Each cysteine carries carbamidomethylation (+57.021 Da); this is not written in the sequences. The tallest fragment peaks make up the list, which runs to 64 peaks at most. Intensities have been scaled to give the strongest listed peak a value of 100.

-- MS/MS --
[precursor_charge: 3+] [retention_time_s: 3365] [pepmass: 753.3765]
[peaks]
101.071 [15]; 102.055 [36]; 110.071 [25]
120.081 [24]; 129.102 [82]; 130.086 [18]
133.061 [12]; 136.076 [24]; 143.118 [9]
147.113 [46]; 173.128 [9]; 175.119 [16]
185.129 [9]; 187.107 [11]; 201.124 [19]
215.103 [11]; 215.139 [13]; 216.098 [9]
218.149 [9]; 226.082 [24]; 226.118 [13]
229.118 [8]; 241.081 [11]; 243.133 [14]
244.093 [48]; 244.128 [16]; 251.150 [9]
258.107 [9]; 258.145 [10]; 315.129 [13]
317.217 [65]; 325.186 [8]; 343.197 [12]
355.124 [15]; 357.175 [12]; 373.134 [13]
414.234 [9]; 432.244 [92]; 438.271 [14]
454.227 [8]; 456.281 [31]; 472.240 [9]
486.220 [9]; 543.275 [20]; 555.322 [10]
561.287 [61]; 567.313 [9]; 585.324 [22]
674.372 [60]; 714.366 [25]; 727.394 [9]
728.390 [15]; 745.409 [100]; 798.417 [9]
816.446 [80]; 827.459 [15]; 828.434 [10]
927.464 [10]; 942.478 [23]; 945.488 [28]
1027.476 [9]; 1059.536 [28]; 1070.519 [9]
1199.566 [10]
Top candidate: VDKIEELDQENEAALEN[+0.9840]GIK
Probability correct: 99%
Modified residues: deamidation on N17 | Error: +5.1 ppm | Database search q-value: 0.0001 | Protein's organism: Homo sapiens
Labelled peaks:
Imm-Q: 101.071
Imm-E: 102.055
y1-H2O+: 129.102
y1-NH3+: 130.086
y1+: 147.113
internal AL: 185.129
a2+: 187.107
internal LD-CO: 201.124
b2+: 215.103
internal IE-CO: 215.139
internal DQ-CO: 216.098
internal LD: 229.118
internal IE: 243.133
internal DQ: 244.093
internal DK: 244.128
internal QE: 258.107
internal NEA: 315.129
y3+: 317.217
b3-H2O+: 325.186
b3+: 343.197
internal DQE-H2O: 355.124
internal LDQ: 357.175
internal DQE: 373.134
y4-H2O+: 414.234
y4+: 432.244
b4-H2O+: 438.271
b4+: 456.281
internal ELDQ: 486.220
y5-H2O+: 543.275
y5+: 561.287
b5-H2O+: 567.313
b5+: 585.324
y6+: 674.372
b6+: 714.366
y7-H2O+: 727.394
y7+: 745.409
y8+: 816.446
b8+: 942.478
y9+: 945.488
y10+: 1059.536

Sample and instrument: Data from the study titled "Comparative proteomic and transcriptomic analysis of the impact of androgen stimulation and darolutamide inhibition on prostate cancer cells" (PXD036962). The sample analysed here came from Homo sapiens. Conditions of this sample: strain: VCaP; material: prostate cancer cell line. For digestion, trypsin was used. Instrument = Q Exactive Plus; fragmentation = HCD.